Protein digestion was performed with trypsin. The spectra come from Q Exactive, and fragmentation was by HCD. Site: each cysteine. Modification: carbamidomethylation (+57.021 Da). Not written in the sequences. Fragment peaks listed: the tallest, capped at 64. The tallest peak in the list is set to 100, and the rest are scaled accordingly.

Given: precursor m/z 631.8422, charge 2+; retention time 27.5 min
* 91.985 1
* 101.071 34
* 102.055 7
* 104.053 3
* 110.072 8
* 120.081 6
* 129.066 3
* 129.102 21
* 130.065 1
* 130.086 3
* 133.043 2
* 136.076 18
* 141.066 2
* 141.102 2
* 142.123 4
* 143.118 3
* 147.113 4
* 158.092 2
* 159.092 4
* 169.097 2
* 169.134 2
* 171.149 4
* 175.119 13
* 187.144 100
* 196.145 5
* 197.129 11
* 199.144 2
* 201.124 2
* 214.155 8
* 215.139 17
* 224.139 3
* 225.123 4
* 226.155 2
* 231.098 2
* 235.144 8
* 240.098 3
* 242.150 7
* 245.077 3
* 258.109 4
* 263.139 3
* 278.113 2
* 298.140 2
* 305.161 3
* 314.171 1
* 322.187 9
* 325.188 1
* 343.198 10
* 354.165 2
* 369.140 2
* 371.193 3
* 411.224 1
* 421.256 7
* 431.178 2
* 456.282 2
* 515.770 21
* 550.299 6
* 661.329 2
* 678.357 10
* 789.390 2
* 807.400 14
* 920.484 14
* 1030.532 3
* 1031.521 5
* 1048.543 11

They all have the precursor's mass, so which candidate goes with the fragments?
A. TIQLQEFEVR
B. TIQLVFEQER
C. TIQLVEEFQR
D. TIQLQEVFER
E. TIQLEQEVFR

E, i.e. TIQLEQEVFR. Ion matches (b and y): 8 for A, 7 for B, 7 for C, 8 for D and 11 for E.

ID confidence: 0.99
Explained peaks:
Q immonium: 101.071
E immonium: 102.055
F immonium: 120.081
y1-NH3: 158.092
y1: 175.119
a2: 187.144
b2-H2O: 197.129
internal-IQ-CO: 214.155
b2: 215.139
internal-EQ-H2O: 240.098
internal-IQ: 242.150
internal-EQ: 258.109
y2-NH3: 305.161
y2: 322.187
b3-H2O: 325.188
b3: 343.198
internal-QLE: 371.193
y3: 421.256
b4: 456.282
y8-H2O(2+): 515.770
y4: 550.299
y5-NH3: 661.329
y5: 678.357
y6-H2O: 789.390
y6: 807.400
y7: 920.484
y8-H2O: 1030.532
y8-NH3: 1031.521
y8: 1048.543